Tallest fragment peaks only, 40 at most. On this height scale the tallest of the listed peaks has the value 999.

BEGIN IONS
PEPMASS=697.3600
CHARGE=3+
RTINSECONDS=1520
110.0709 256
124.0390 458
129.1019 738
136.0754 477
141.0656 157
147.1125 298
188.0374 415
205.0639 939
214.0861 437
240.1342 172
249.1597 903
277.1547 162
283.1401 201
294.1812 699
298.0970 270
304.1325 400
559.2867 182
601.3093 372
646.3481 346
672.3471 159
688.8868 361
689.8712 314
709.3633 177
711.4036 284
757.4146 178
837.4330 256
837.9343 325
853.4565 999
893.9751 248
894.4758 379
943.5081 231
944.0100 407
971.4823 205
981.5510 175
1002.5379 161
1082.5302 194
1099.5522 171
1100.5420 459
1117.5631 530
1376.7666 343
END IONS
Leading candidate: GM(ox)VLC(cam)HPGQIKPYK(cam)NFK (0.70)
Marked peaks: imm. H (110.0709); y1-H2O (129.1019); imm. Y (136.0754); b2-CH4SO (141.0656); y1 (147.1125); b2 (205.0639); b3-CH4SO (240.1342); y2-NH3 (277.1547); int PGQ (283.1401); y2 (294.1812); int C(cam)H (298.0970); b3 (304.1325); y11²⁺ (688.8868); y12²⁺ (757.4146); y13²⁺ (837.4330); y13²⁺+i (837.9343); y6 (853.4565); y14²⁺ (893.9751); y14²⁺+i (894.4758); y15²⁺ (943.5081); y15²⁺+i (944.0100); y7 (981.5510); y11 (1376.7666)

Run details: Sample: Prevotella intermedia ATCC 25611 = DSM 20706. Recorded for this sample: strain: ATCC 25611; medium: brain-heart infusion and tryptic soy broth with hemin, vitamin K and cysteine; time: 24 h growth. Digestion was done with trypsin. Run on Orbitrap Fusion Lumos.